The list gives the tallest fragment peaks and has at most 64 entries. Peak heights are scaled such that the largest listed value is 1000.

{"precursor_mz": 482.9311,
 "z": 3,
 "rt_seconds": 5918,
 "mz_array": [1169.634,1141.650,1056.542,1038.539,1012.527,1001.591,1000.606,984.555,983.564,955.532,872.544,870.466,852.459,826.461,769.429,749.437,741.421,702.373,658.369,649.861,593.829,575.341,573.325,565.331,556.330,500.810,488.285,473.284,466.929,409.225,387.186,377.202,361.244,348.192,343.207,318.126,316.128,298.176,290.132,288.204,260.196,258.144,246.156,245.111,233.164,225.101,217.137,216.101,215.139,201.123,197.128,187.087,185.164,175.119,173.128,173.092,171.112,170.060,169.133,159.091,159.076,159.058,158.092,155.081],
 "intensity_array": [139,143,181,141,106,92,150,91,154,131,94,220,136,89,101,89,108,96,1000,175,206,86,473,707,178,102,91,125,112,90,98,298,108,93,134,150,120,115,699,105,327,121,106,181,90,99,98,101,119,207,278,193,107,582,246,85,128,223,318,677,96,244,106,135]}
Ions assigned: 159.09 [imm W]; 260.20 [y2]; 290.13 [a2]; 318.13 [b2]; 361.24 [y3]; 500.81 [y8(2+)]; 556.33 [y9-18(2+)]; 565.33 [y9(2+)]; 649.86 [y10-17(2+)]; 658.37 [y10(2+)]; 1000.61 [y8]
Possible sequences:
  MWEQIRELTLK [99%]
Elemental formula: C65H107N17O18S; Monoisotopic mass: 1445.7701 Da; Precursor error: +1.0 ppm; Intensity explained: 34%; Backbone bonds with an ion: 5 of 10; Precursor neutral mass: 1445.771 Da; Stretches of unproven order: Q4-L8, L10-K11

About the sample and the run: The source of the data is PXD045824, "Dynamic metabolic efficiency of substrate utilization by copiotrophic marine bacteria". The study covers Alteromonas macleodii and Ruegeria pomeroyi DSS-3. Sample conditions: strain: DSS-3; material: cells; medium: glucose + acetate. enzyme=trypsin. For these measurements the instrument was Orbitrap Fusion.